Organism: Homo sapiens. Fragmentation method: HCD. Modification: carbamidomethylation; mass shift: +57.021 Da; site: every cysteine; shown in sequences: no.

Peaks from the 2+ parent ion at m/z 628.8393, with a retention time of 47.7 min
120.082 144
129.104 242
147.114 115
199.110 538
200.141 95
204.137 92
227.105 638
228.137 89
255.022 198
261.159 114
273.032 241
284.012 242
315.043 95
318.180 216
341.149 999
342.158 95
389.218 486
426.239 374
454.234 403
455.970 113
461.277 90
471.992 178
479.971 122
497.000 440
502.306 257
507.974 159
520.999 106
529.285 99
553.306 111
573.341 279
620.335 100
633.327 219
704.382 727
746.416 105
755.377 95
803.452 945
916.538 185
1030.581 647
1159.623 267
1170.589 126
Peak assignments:
y1 +K: 147.114
y2 +N: 261.159
y3 +G: 318.180
y4 +A: 389.218
y5 +I: 502.306
y6 +A: 573.341
y7 +M: 704.382
y8 +V: 803.452
y9 +I: 916.538
y10 +N: 1030.581
y11 +E: 1159.623
b2 +PE: 227.105
b3 +N: 341.149
b4 +I: 454.234
b5 +V: 553.306
b7 +MA: 755.377
y1-18: 129.104
a2: 199.110
a4: 426.239
precursor-17^2: 620.335
internal-NI-28: 200.141
internal-NI: 228.137
Peptide: PENIVMAIAGNK (0.99)
Theoretical neutral mass: 1255.6595 Da | Explained intensity: 73% | Cleavages seen: 11 of 11 | Taxon: Homo sapiens | Measured neutral mass: 1255.664 Da